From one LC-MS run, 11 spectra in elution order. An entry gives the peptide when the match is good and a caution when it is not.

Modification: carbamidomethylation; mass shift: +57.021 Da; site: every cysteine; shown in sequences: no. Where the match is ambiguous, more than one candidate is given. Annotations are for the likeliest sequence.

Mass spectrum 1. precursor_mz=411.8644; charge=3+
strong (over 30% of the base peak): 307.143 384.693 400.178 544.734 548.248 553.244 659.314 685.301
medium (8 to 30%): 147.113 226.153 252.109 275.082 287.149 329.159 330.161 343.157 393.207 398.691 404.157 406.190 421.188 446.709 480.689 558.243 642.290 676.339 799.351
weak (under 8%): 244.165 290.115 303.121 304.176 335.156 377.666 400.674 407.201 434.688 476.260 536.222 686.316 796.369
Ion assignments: -
Shortlist: unknown
Observed mass: 1232.571 Da

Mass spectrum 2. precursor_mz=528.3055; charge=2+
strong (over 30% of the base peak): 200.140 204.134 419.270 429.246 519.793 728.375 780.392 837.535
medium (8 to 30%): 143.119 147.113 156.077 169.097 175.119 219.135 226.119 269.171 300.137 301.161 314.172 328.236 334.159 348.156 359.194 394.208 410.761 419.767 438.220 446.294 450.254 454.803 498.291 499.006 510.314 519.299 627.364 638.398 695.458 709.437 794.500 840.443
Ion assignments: 147.113 = y(1) | 169.097 = internal PA | 200.140 = b(2) | 204.134 = y(2) | 226.119 = internal PQ | 300.137 = internal PAM | 328.236 = b(3) | 429.246 = y(4) | 519.299 = precursor-H2O++ | 519.793 = precursor-NH3++ | 627.364 = b(6) | 728.375 = y(7)
Shortlist: {"KAKPAMPQGK": 0.95}
Matched intensity: 49%
Observed mass: 1054.596 Da
Residues the ladder does not order: K1-A2, P4-M6, P7-Q8

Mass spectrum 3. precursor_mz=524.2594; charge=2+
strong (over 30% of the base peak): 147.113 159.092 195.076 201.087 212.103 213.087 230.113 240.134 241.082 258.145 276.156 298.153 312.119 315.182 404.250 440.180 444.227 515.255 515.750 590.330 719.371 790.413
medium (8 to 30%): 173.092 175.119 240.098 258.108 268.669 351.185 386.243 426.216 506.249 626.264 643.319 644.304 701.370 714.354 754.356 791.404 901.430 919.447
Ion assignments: 147.113 = y(1) | 159.092 = immonium W | 173.092 = internal EA-CO | 201.087 = internal EA | 230.113 = a(2) | 240.098 = b(2)-H2O | 241.082 = b(2)-NH3 | 258.108 = b(2) | 258.145 = y(2)-H2O | 276.156 = y(2) | 312.119 = b(3)-NH3 | 315.182 = internal WK | 351.185 = y(5)-H2O++ | 386.243 = y(3)-H2O | 404.250 = y(3) | 426.216 = internal EWK-H2O | 440.180 = b(4)-H2O | 444.227 = internal EWK | 515.255 = precursor-H2O++ | 515.750 = precursor-NH3++ | 590.330 = y(4) | 719.371 = y(5) | 754.356 = b(6)-H2O | 790.413 = y(6) | 919.447 = y(7)
Shortlist: {"QEAEWKEK": 0.99}
Matched intensity: 77%
Observed mass: 1046.504 Da
Residues the ladder does not order: none

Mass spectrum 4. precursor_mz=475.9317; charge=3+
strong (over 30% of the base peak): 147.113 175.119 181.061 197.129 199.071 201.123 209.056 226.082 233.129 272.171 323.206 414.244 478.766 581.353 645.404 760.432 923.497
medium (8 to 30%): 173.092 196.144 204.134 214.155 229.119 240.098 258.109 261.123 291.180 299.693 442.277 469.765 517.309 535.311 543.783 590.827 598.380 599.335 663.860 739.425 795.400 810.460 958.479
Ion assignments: 175.119 = y(1) | 201.123 = a(2) | 229.119 = b(2) | 240.098 = internal EAG-H2O | 258.109 = internal EAG | 291.180 = y(5)-NH3++ | 299.693 = y(5)++ | 414.244 = y(8)++ | 469.765 = y(9)-H2O++ | 478.766 = y(9)++ | 535.311 = y(10)++ | 581.353 = y(5)-NH3 | 590.827 = y(11)-NH3++ | 598.380 = y(5) | 599.335 = y(11)++ | 663.860 = y(12)++ | 739.425 = y(7)-NH3 | 810.460 = y(8)-NH3
Shortlist: {"VEQIEAGTPGRLR": 0.99}
Matched intensity: 40%
Observed mass: 1424.773 Da
Residues the ladder does not order: A6-T8, P9-L12

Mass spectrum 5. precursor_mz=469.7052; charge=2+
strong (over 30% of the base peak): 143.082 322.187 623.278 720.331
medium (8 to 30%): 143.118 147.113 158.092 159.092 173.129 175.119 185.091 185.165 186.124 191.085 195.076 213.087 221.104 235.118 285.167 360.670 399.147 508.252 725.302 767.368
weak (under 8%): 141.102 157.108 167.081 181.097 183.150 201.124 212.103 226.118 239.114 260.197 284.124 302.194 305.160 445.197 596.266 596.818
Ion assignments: 157.108 = y(1)-H2O | 158.092 = y(1)-NH3 | 175.119 = y(1) | 185.091 = internal PD-CO | 191.085 = a(2) | 213.087 = internal PD | 284.124 = internal PDA | 305.160 = y(2)-NH3 | 322.187 = y(2) | 360.670 = y(6)++ | 508.252 = y(4) | 623.278 = y(5) | 720.331 = y(6)
Shortlist: {"SMPDADFR": 0.99}
Matched intensity: 52%
Observed mass: 937.396 Da
Residues the ladder does not order: S1-M2, A5-D6

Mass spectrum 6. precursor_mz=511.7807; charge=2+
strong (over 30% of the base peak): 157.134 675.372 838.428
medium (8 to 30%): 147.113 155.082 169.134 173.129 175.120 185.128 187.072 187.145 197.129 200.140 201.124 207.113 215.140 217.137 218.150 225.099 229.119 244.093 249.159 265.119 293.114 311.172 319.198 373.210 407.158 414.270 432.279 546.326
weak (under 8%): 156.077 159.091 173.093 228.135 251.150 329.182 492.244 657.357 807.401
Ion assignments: 147.113 = y(1) | 155.082 = internal TA-H2O | 157.134 = a(2) | 173.093 = internal TA | 185.128 = b(2) | 187.145 = internal LT-CO | 197.129 = internal LT-H2O | 200.140 = y(2)-H2O | 201.124 = y(2)-NH3 | 215.140 = internal LT | 218.150 = y(2) | 228.135 = internal NL | 244.093 = internal EN | 265.119 = internal YE-CO | 293.114 = internal YE | 319.198 = y(3) | 329.182 = y(6)-H2O++ | 407.158 = internal YEN | 414.270 = y(4)-H2O | 432.279 = y(4) | 546.326 = y(5) | 657.357 = y(6)-H2O | 675.372 = y(6) | 838.428 = y(7)
Shortlist: {"ALYENLTAK": 0.99}
Matched intensity: 75%
Observed mass: 1021.547 Da
Residues the ladder does not order: A1-L2

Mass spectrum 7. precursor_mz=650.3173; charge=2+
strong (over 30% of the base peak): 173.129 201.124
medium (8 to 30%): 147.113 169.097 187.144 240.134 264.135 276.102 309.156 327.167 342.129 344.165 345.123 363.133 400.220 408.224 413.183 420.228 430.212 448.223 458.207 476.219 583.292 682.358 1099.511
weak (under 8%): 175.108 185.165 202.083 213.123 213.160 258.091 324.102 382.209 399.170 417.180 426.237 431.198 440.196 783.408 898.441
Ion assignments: 147.113 = y(1) | 173.129 = a(2) | 201.124 = b(2) | 202.083 = internal SN | 324.102 = internal YC | 420.228 = y(3) | 583.292 = y(4) | 682.358 = y(5) | 783.408 = y(6) | 898.441 = y(7) | 1099.511 = y(9)
Shortlist: {"SISNDTVYCIK": 0.99}
Matched intensity: 43%
Observed mass: 1298.620 Da
Residues the ladder does not order: S1-I2, S3-N4, C9-I10

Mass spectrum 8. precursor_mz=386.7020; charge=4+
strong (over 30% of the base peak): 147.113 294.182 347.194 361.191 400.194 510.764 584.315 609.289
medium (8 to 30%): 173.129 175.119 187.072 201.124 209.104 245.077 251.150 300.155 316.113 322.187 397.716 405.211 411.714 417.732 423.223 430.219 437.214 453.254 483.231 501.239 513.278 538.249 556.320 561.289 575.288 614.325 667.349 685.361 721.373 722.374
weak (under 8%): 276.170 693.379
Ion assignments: 147.113 = y(1) | 276.170 = y(2)-H2O | 294.182 = y(2) | 300.155 = internal ADI | 316.113 = internal ADE | 322.187 = internal IAH | 400.194 = internal GRAD | 405.211 = y(3)-H2O | 411.714 = b(8)++ | 423.223 = y(3) | 430.219 = y(7)++ | 437.214 = internal DIAH | 483.231 = b(5)-H2O | 501.239 = b(5) | 513.278 = y(9)-H2O++ | 538.249 = y(4) | 561.289 = b(11)++ | 609.289 = y(5) | 614.325 = b(6) | 667.349 = b(7)-H2O | 685.361 = b(7) | 722.374 = y(6)
Shortlist: {"TGRADIAHLADEFK": 0.99}
Matched intensity: 50%
Observed mass: 1542.779 Da
Residues the ladder does not order: T1-D5

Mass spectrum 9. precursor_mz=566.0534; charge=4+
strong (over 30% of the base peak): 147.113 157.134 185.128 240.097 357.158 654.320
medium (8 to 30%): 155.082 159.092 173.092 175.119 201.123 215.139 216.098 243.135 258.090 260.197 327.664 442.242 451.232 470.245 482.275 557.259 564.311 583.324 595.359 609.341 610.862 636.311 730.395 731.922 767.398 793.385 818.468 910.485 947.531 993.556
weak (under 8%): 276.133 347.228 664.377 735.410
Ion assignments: 147.113 = y(1) | 157.134 = a(2) | 159.092 = immonium W | 185.128 = b(2) | 260.197 = y(2) | 609.341 = y(4) | 610.862 = y(9)++ | 731.922 = y(11)++ | 910.485 = y(15)++ | 993.556 = y(7)
Shortlist: {"ALEQANGDLEVKIRDWYLK": 0.90}
Matched intensity: 31%
Observed mass: 2260.184 Da
Residues the ladder does not order: A1-L2, E3-Q4, A5-D8, L9-E10, V11-K12, I13-D15, W16-Y17

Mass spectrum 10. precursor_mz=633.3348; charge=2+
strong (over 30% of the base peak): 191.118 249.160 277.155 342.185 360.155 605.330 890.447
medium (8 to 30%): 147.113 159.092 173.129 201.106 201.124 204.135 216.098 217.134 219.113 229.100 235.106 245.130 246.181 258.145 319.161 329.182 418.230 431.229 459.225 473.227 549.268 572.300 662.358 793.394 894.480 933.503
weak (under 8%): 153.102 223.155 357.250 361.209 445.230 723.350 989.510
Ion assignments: 147.113 = y(1) | 204.135 = y(2) | 249.160 = a(2) | 277.155 = b(2) | 319.161 = y(3) | 342.185 = internal PML | 418.230 = y(4) | 459.225 = internal LMVD | 473.227 = internal PMLM | 549.268 = y(5) | 662.358 = y(6) | 793.394 = y(7) | 890.447 = y(8) | 989.510 = y(9)
Shortlist: {"YIVPMLMVDGK": 0.99}
Matched intensity: 48%
Observed mass: 1264.655 Da
Residues the ladder does not order: Y1-I2

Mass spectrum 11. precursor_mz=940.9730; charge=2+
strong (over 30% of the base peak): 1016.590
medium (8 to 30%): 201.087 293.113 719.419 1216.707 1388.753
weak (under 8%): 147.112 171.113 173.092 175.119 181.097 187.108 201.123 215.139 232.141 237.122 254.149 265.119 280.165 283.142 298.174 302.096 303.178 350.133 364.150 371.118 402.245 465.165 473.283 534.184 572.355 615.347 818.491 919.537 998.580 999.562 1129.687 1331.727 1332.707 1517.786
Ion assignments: 171.113 = internal VA | 173.092 = a(2) | 175.119 = y(1) | 201.087 = b(2) | 201.123 = internal SI | 232.141 = y(2) | 265.119 = internal EY-CO | 280.165 = internal SIP-H2O | 293.113 = internal EY | 298.174 = internal SIP | 302.096 = internal EGD | 303.178 = y(3) | 350.133 = internal YEG | 364.150 = b(3) | 402.245 = y(4) | 465.165 = internal YEGD | 473.283 = y(5) | 572.355 = y(6) | 615.347 = internal PTVFVA | 719.419 = y(7) | 818.491 = y(8) | 919.537 = y(9) | 998.580 = y(10)-H2O | 999.562 = y(10)-NH3 | 1016.590 = y(10) | 1129.687 = y(11) | 1216.707 = y(12) | 1331.727 = y(13) | 1388.753 = y(14) | 1517.786 = y(15)
Shortlist: {"AEYEGDSIPTVFVAVAGR": 0.99}
Matched intensity: 94%
Observed mass: 1879.931 Da
Residues the ladder does not order: A1-E2

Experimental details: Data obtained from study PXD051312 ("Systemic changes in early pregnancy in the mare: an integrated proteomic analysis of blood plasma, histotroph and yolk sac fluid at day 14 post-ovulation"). This sample is of Equus caballus origin. Enzyme used for proteolysis: trypsin. Fragmentation technique: HCD.